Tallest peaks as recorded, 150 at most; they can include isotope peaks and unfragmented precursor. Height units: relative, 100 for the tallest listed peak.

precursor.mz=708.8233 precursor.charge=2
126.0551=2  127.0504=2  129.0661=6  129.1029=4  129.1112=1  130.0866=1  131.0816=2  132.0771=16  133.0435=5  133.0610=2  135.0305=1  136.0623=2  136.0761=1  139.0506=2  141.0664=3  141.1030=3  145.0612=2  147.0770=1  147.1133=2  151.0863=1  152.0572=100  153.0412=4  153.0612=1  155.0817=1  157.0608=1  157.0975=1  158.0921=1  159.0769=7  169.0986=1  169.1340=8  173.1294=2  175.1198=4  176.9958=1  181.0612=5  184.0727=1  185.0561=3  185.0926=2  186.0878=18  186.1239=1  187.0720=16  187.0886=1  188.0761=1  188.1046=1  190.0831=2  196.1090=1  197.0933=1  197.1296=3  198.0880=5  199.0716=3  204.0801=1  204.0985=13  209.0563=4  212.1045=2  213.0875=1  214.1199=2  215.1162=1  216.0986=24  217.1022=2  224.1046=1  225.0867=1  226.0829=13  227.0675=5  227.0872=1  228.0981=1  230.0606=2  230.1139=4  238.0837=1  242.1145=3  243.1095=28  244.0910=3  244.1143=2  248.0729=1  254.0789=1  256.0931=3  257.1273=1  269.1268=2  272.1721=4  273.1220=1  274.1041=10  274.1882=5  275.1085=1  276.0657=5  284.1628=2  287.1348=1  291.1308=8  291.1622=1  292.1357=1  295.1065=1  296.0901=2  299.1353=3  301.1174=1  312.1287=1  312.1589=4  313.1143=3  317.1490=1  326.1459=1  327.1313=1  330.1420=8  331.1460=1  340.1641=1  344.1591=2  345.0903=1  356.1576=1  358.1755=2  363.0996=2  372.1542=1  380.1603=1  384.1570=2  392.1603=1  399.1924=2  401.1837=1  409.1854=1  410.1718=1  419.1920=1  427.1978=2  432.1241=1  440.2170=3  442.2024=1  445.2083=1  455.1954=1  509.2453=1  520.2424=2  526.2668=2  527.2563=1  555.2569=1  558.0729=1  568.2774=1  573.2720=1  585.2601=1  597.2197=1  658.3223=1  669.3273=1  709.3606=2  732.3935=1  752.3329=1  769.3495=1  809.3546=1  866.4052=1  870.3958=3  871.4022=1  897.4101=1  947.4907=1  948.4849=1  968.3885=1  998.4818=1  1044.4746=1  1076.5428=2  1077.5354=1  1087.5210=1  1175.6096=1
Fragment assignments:
| m/z | ion |
|---|---|
| 204.0985 | y2 +QG |
| 291.1308 | y3 +S |
| 419.1920 | y5 +GA |
| 520.2424 | y6 +T |
| 243.1095 | b2 +NQ |
| 330.1420 | b3 +S |
| 427.1978 | b4 +P |
| 526.2668 | b5 +V |
| 769.3495 | b7 +DQ |
| 897.4101 | b9 +GA |
| 186.0878 | y2-H2O |
| 187.0720 | y2-NH3 |
| 273.1220 | y3-H2O |
| 274.1041 | y3-NH3 |
| 344.1591 | y4-H2O |
| 401.1837 | y5-H2O |
| 226.0829 | b2-NH3 |
| 312.1287 | b3-H2O |
| 313.1143 | b3-NH3 |
| 409.1854 | b4-H2O |
| 410.1718 | b4-NH3 |
| 215.1162 | a2 |
| 198.0880 | internal-GAS-H2O |
| 212.1045 | internal-GAT-H2O |
| 216.0986 | internal-GAS |
| 230.1139 | internal-GAT |
| 257.1273 | internal-QGA |
| 269.1268 | internal-ASQ-H2O |
| 284.1628 | internal-SPV |
| 287.1348 | internal-ASQ |
| 301.1174 | internal-DQG |
| 312.1589 | internal-PVD |
| 317.1490 | internal-TGAS |
| 358.1755 | internal-QGAT |
| 372.1542 | internal-DQGA |
| 440.2170 | internal-PVDQ |
| 568.2774 | internal-PVDQGA |
| 188.0761 | y2-NH3 isotope |
| 217.1022 | internal-GAS isotope |
| 227.0872 | b2-NH3 isotope |
| 244.1143 | b2 isotope |
| 275.1085 | y3-NH3 isotope |
| 292.1357 | y3 isotope |
| 331.1460 | b3 isotope |
Peptide matches:
1) NQSPVDQGATGASQG	0.99
Error: +3.1 ppm | Intensity explained: 39% | Bonds covered: 9 of 14 | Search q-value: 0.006 | Source protein: Syndecan-1 (SDC1, P18827) | Organism: Homo sapiens

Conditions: The origin of the sample is Homo sapiens. The study searches for new candidate p53-regulated genes using cancer cell lines exposed to p53-activating agents. For proteomics, A549 cells were left untreated or treated with actinomycin D plus nutlin-3a, and both cell lysates and conditioned serum-free medium (secretome) were analysed by label-free LC-MS/MS in triplicate. Conditions of this sample: strain: A549; time: 48 h; medium: DMEM + 10% FBS 24 h, then serum-free DMEM 24 h. Enzyme: trypsin. Data were collected with HCD fragmentation on Q Exactive.